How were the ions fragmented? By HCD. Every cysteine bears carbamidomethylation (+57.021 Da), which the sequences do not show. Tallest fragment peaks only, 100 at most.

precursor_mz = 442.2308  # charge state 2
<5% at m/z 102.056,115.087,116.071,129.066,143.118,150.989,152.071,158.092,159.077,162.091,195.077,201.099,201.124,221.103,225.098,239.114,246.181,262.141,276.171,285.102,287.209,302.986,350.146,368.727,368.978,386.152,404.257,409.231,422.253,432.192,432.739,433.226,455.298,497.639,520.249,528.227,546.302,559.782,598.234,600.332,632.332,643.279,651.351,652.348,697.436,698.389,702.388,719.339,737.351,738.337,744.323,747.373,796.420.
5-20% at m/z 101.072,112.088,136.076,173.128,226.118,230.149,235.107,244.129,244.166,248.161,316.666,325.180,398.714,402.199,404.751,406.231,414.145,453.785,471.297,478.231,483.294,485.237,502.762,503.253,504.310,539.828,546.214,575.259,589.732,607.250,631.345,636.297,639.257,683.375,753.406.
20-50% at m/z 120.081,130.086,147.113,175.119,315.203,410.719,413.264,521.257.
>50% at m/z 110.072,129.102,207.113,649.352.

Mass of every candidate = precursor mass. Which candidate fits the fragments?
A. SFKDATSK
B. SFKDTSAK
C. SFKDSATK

C fits best.

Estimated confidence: secure
Ion assignments:
120.081	immonium F
129.102	y1-H2O
130.086	y1-NH3
147.113	y1
159.077	internal SA
207.113	a2
230.149	y2-H2O
235.107	b2
244.129	internal KD
248.161	y2
276.171	internal FK
316.666	y6-NH3++
325.180	y6++
398.714	y7++
402.199	internal KDSA
406.231	y4
433.226	parent-H2O++
478.231	b4
521.257	y5
631.345	y6-H2O
632.332	y6-NH3
636.297	b6
649.352	y6
719.339	b7-H2O
737.351	b7
796.420	y7